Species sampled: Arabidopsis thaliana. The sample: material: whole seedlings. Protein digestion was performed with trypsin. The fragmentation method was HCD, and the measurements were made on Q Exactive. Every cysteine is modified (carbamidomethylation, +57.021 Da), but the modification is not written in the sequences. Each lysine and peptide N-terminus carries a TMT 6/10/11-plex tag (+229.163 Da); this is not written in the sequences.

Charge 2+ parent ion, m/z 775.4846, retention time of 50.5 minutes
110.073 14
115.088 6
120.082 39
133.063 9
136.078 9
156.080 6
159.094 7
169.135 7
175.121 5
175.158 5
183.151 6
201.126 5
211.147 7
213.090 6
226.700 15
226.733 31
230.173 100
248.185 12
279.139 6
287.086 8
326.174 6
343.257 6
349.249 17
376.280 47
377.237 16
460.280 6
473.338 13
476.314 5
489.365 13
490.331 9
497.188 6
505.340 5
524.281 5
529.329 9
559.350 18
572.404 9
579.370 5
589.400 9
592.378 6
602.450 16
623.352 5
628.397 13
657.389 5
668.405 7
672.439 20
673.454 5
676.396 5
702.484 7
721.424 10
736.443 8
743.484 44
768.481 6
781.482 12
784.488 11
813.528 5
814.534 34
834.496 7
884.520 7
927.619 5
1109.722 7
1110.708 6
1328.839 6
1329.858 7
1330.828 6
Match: FM[+15.9949]VIPDILK
Est. probability: 0.99
Chemical formula: C68[13C]8H126N12[15N]2O17S | Calculated mass: 1548.9355 Da | Precursor error: +12.3 ppm | Cleavages seen: 7 of 8 | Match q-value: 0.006 | Observed mass: 1548.955 Da | Order taken from the database: P5-D6
Fragment matches: [(230.173, "whole tag"), (376.280, "y1+"), (743.484, "precursor-CH4SO++"), (120.082, "immonium F"), (814.534, "y5+"), (672.439, "b4-CH4SO+"), (559.350, "b3-CH4SO+"), (349.249, "a1+"), (602.450, "y3+"), (377.237, "b1+"), (489.365, "y2+"), (736.443, "b4+"), (1109.722, "y8-CH4SO+"), (884.520, "b6-CH4SO+"), (1110.708, "y8-CH4SO+ 13C"), (460.280, "b2-CH4SO+"), (326.174, "IPD internal"), (673.454, "b4-CH4SO+ 13C"), (927.619, "y6+"), (623.352, "b3+"), (505.340, "y7-NH3++"), (524.281, "b2+")]